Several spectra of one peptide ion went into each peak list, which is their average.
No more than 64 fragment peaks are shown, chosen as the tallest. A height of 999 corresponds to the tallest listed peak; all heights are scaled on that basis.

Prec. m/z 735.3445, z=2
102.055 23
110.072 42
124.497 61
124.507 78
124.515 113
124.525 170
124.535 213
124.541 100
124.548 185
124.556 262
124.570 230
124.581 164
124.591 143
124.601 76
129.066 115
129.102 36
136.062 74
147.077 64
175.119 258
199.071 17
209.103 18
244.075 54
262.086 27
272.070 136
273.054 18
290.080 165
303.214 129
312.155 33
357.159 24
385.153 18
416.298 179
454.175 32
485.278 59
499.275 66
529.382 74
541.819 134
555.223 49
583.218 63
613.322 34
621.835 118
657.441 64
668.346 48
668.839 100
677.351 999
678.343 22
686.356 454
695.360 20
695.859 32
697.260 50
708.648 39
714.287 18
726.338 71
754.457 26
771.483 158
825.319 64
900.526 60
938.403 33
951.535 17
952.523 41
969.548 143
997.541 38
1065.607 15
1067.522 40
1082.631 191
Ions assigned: 175.119 [y1] | 303.214 [y2] | 416.298 [y3] | 529.382 [y4] | 657.441 [y5] | 771.483 [y6] | 900.526 [y7] | 1067.522 [y8] | 290.080 [b2] | 754.457 [y6-NH3] | 969.548 [y8-H3PO4] | 485.278 [y8-H3PO4 2+] | 1082.631 [y9-H3PO4] | 541.819 [y9-H3PO4 2+] | 621.835 [y10-H3PO4 2+] | 272.070 [b2-H2O] | 385.153 [b3-H2O] | 102.055 [a1] | 262.086 [a2] | 686.356 [precursor-H3PO4 2+] | 726.338 [precursor-H2O 2+]
Proposed peptide: EC[+57.0215]IS[+79.9663]ENQILKR
Confidence in the match: very strong, 99%
Chemical formula: C57H101N18O23PS | Monoisotopic mass: 1468.6745 Da | Source protein: Anaerobic glycerol-3-phosphate dehydrogenase subunit A (glpA, P0A9C0) | Organism: Escherichia coli

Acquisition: The analysed material came from Escherichia coli. Acquired with HCD fragmentation.